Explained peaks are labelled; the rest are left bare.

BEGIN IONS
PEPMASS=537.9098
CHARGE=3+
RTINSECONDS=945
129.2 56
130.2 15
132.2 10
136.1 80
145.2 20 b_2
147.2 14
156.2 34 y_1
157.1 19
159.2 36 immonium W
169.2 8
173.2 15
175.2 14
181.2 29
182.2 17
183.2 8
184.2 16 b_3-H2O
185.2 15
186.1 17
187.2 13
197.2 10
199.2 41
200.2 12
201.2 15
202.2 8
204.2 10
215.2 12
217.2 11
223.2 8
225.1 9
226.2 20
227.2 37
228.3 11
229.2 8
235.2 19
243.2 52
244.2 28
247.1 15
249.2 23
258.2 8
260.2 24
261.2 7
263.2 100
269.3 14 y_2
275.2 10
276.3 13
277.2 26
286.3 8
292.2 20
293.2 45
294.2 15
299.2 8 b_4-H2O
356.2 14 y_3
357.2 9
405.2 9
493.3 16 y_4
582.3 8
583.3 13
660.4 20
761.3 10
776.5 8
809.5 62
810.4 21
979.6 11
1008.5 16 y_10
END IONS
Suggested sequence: GSGDTWGSNSGIHSIH 90%
Formula: C67H98N22O25
Calculated monoisotopic mass: 1610.7073 Da
Intensity explained: 13%
Backbone bonds with an ion: 6 of 15
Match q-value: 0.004
Protein's organism: Apis mellifera
Peptide ends: one end was not made by the enzyme

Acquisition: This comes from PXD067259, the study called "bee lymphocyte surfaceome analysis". organism=Apis mellifera. The sample: material: hemocytes; extract: cell-surface tryptic shaving peptides. Digestion of the proteins employed trypsin. Tandem mass spectra were obtained on Orbitrap Exploris 240 by means of HCD fragmentation. Fragments were measured at unit resolution, so match them within 0.5 m/z.